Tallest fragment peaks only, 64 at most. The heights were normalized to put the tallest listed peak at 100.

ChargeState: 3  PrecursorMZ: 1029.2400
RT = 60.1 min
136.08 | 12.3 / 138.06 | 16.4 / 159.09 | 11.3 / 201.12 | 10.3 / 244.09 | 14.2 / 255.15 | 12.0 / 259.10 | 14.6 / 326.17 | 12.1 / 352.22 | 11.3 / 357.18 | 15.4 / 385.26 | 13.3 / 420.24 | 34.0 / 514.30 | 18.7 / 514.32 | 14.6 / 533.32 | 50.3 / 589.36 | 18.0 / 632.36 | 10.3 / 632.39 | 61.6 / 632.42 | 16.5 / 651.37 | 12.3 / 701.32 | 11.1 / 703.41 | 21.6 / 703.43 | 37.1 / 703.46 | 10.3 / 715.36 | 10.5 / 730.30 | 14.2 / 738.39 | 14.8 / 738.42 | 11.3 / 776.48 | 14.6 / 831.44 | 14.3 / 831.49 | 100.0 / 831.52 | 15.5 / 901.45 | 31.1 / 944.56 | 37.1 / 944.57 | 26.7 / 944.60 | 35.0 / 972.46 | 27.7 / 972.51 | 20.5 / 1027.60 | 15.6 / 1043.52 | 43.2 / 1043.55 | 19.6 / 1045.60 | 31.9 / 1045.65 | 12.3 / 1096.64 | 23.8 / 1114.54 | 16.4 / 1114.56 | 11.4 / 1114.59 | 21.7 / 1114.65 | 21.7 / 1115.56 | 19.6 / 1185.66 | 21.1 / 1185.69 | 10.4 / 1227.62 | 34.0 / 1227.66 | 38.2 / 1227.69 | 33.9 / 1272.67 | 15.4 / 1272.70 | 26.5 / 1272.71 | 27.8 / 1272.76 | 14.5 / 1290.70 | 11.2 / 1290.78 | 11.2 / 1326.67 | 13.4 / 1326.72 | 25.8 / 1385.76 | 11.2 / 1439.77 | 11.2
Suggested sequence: (+304.21)-DIVAQITSASIAGDIVLAAAYSHELPR
ID confidence: 0.99
Alternative assignments: n/a
Chemical formula: C130[13C]7H225N36[15N]O43; Matched intensity: 51%; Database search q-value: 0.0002; Precursor neutral mass: 3084.698 Da
Fragment assignments: 136.08 = immonium Y, 201.12 = int. SI, 244.09 = int. AGD, 255.15 = y2-NH3, 357.18 = int. IAGD, 385.26 = y3, 420.24 = b1, 514.30 = y4, 533.32 = b2, 632.39 = b3, 651.37 = y5, 703.43 = b4, 738.39 = y6, 831.49 = b5, 901.45 = y7, 944.57 = b6, 1027.60 = b7-H2O, 1043.52 = y9, 1045.60 = b7, 1114.56 = y10, 1114.65 = b8-H2O, 1185.69 = b9-H2O, 1227.66 = y11, 1272.71 = b10-H2O, 1290.70 = b10, 1326.72 = y12

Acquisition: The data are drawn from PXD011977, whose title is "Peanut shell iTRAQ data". The sample comes from Arachis hypogaea. Conditions of this sample: run type: fraction series; material: shell; extract: high-pH reversed-phase peptide fraction; itraq channels: mixed treatment conditions. Digestion: trypsin. The data come from TripleTOF 5600.